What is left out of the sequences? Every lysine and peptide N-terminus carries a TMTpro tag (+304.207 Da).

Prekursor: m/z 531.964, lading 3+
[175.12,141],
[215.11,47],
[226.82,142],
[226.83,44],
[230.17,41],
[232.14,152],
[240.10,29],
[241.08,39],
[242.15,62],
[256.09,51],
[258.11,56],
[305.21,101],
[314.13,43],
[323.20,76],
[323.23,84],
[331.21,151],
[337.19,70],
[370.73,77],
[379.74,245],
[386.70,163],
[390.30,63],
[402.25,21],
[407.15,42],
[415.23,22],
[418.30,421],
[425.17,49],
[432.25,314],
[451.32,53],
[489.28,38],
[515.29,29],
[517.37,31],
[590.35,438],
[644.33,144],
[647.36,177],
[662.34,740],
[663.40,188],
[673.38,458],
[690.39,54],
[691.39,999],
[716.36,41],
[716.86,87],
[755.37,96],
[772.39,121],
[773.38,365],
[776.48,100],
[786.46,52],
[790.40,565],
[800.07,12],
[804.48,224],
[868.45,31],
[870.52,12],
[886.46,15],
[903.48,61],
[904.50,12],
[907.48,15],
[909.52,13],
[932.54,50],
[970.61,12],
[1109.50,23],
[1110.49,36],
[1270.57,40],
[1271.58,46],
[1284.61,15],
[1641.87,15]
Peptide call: IN(+0.98)GTLQETTVGR 95%
Elemental formula: C61[13C]7H117N17[15N]2O24 | Monoisotopic mass: 1592.8694 Da | Matched intensity: 75% | Bond coverage: 9 of 11 | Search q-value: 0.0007 | Protein match: DNA-directed RNA polymerase subunit beta' (rpoC, Q6MJ10) | Protein positions: 552-563 | Precursor neutral mass: 1592.870 Da | Residues the ladder does not order: N2-G3, E7-T8
Annotation: 175.12 y1+, 215.11 y2-NH3+, 232.14 y2+, 240.10 int. QE-H2O, 242.15 int. LQ, 258.11 int. QE, 305.21 cleaved tag, 331.21 y3+, 386.70 y7-H2O++, 390.30 a1+, 415.23 y4-NH3+, 418.30 b1+, 432.25 y4+, 515.29 y5-H2O+, 590.35 b3+, 644.33 y6-H2O+, 662.34 y6+, 673.38 b4-H2O+, 691.39 b4+, 772.39 y7-H2O+, 773.38 y7-NH3+, 776.48 a5+, 786.46 b5-H2O+, 790.40 y7+, 804.48 b5+, 886.46 y8-NH3+, 903.48 y8+, 932.54 b6+

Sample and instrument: Proteolytic enzyme: trypsin. Data were collected on Orbitrap Fusion Lumos.